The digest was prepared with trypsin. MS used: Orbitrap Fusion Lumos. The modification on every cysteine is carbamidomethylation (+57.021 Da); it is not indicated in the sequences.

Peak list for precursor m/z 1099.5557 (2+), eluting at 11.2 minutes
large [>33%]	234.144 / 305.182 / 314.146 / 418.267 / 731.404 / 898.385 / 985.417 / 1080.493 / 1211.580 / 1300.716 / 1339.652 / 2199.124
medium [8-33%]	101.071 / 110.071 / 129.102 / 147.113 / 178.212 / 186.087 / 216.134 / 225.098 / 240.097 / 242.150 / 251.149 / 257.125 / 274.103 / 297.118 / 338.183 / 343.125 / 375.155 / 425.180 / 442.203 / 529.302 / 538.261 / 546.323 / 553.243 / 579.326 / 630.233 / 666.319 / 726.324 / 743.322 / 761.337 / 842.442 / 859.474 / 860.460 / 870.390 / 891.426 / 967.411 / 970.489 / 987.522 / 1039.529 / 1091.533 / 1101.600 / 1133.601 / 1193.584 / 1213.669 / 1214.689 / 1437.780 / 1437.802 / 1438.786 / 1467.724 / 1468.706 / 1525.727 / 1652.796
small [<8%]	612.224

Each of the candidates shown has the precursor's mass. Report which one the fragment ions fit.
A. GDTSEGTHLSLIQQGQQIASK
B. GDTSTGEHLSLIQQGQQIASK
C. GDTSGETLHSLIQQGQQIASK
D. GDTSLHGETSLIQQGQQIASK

It's C: GDTSGETLHSLIQQGQQIASK. Count the b and y ions that match: 17 for A, 17 for B, 19 for C and 17 for D.

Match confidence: 0.99
Ions assigned: immonium Q = 101.07, immonium H = 110.07, y1-H2O = 129.10, y1 = 147.11, int. QG = 186.09, y2-H2O = 216.13, int. HS = 225.10, y2 = 234.14, int. IQ = 242.15, int. LH = 251.15, int. QQ = 257.13, b3 = 274.10, y3 = 305.18, int. QQG = 314.15, int. LHS = 338.18, b4-H2O = 343.13, y4 = 418.27, int. QQGQ = 442.20, y5-NH3 = 529.30, y5 = 546.32, b7-H2O = 630.23, y7 = 731.40, b8-H2O = 743.32, b8 = 761.34, y8-NH3 = 842.44, y8 = 859.47, a9 = 870.39, b9 = 898.39, b10-H2O = 967.41, y9-NH3 = 970.49, b10 = 985.42, y9 = 987.52, b11-H2O = 1080.49, b12-H2O = 1193.58, b12 = 1211.58, y11 = 1213.67, y12 = 1300.72, b13 = 1339.65, y13 = 1437.78, y13 13C = 1438.79, b14 = 1467.72, b16 = 1652.80